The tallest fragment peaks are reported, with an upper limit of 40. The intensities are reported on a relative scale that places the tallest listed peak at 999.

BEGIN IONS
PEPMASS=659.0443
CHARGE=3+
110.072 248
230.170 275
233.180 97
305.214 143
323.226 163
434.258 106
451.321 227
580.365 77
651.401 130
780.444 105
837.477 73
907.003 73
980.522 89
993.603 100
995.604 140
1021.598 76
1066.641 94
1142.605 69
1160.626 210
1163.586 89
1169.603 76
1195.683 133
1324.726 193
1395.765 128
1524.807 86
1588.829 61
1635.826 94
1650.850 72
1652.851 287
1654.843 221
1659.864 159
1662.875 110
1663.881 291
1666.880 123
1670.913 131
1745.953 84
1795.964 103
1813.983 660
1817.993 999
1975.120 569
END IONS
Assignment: [+304.2071]-EK[+304.2071]EAEEAEK[+304.2071]
Certainty: 99%
Modified residues: a TMTpro tag on the N-terminus, a TMTpro tag on K2 and a TMTpro tag on K9; Elemental formula: C67[13C]21H146N14[15N]6O29; Explained intensity: 31%; Bonds covered: 7 of 8; Organism: Homo sapiens; Stretches of unproven order: K2-E3
Peak labels: 451.321 (y1); 580.365 (y2); 651.401 (y3); 780.444 (y4); 980.522 (y6); 434.258 (b1); 995.604 (b3); 1066.641 (b4); 1195.683 (b5); 1324.726 (b6); 1395.765 (b7); 1524.807 (b8); 1975.120 (precursor); 305.214 (intact tag)

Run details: Species: Homo sapiens. Protease for the digest: trypsin. Note that the instrument was Q Exactive HF-X. Processing: isotope clusters collapsed and converted to charge 1; other peaks left as measured.